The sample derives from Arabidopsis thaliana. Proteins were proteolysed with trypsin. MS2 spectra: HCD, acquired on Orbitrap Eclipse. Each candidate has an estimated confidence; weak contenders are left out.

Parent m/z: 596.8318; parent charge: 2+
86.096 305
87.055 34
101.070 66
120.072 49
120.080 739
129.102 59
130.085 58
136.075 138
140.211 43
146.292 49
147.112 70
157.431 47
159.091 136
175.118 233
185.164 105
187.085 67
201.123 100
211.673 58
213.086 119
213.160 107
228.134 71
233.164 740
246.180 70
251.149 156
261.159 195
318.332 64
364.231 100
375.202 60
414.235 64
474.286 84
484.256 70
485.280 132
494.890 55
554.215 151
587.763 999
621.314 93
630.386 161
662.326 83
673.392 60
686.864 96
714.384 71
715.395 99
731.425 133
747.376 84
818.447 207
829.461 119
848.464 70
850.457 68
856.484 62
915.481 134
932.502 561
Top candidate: FLNSTGVDIVK
Estimated probability: 0.99
Elemental formula: C54H89N13O17
Theoretical neutral mass: 1191.6499 Da
Bond coverage: 7 of 10
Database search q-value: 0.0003
Stretches of unproven order: F1-L2, G6-V7, D8-I9
Explained peaks:
m/z 233.164: a2
m/z 120.080: immonium F
m/z 932.502: y9
m/z 86.096: immonium L/I
m/z 818.447: y8
m/z 261.159: b2
m/z 630.386: y6
m/z 915.481: y9-NH3
m/z 731.425: y7
m/z 213.160: internal IV
m/z 185.164: internal IV-CO
m/z 474.286: y4
m/z 228.134: internal LN
m/z 147.112: y1
m/z 246.180: y2
m/z 375.202: b3
m/z 129.102: y1-H2O
m/z 130.085: y1-NH3
m/z 87.055: immonium N